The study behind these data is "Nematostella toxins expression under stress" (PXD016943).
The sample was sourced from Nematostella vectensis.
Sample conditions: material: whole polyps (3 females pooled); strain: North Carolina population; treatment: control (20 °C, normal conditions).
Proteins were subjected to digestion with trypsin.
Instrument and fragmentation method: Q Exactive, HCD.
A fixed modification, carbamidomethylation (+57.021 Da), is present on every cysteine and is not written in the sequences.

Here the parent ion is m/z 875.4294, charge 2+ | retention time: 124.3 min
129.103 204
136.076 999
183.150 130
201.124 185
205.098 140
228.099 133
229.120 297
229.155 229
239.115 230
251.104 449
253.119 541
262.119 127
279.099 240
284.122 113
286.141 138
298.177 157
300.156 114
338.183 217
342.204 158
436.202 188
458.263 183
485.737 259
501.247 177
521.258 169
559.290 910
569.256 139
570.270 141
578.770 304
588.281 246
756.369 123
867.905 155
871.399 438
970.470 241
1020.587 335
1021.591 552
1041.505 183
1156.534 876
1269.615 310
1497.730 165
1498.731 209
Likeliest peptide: THVYSPADVADIIDYA [0.99]
PTMs: none; Molecular formula: C79H116N18O27; Monoisotopic mass: 1748.8257 Da; Explained intensity: 70%; Cleavages seen: 11 of 15; Observed mass: 1748.844 Da; Specificity: one end was not made by the enzyme; Residues whose order the peaks leave open: T1-H2, P6-A7, I13-D14, Y15-A16
Assignments: 136.08 -> immonium Y, 201.12 -> int. DI-CO, 229.12 -> int. DI, 239.12 -> b2, 251.10 -> int. YS, 253.12 -> y2, 279.10 -> int. DY, 286.14 -> int. ADV, 300.16 -> int. ADI, 338.18 -> b3, 342.20 -> int. DII, 436.20 -> b8++, 485.74 -> b9++, 501.25 -> b4, 521.26 -> b10++, 569.26 -> int. PADVAD, 570.27 -> b5-H2O, 578.77 -> b11++, 588.28 -> b5, 756.37 -> b7, 871.40 -> b8, 970.47 -> b9, 1041.51 -> b10, 1156.53 -> b11, 1269.62 -> b12, 1497.73 -> b14, 1498.73 -> b14 isotope